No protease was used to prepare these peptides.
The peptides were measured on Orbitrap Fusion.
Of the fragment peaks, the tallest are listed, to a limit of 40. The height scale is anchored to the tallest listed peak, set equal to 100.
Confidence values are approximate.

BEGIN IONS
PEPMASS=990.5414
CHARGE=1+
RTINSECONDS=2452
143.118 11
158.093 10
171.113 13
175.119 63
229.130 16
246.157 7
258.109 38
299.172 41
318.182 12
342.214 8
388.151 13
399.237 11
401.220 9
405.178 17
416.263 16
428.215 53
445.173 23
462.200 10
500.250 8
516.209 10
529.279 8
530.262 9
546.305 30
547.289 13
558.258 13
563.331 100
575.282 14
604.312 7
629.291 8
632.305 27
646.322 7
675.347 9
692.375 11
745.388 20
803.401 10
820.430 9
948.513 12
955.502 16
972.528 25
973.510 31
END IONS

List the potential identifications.
AVQEFGLAR
Match confidence: 0.99

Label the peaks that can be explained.
a2 143.118, b2 171.113, y1 175.119, y2 246.157, int(QE) 258.109, b3 299.172, int(FGL) 318.182, y4-NH3 399.237, int(QEF) 405.178, y4 416.263, b4 428.215, int(QEFG) 462.200, y5-NH3 546.305, a5 547.289, b5-NH3 558.258, y5 563.331, b5 575.282, a6 604.312, b6 632.305, y6-NH3 675.347, y6 692.375, b7 745.388, y7-NH3 803.401, y7 820.430, precursor-H2O 972.528, precursor-NH3 973.510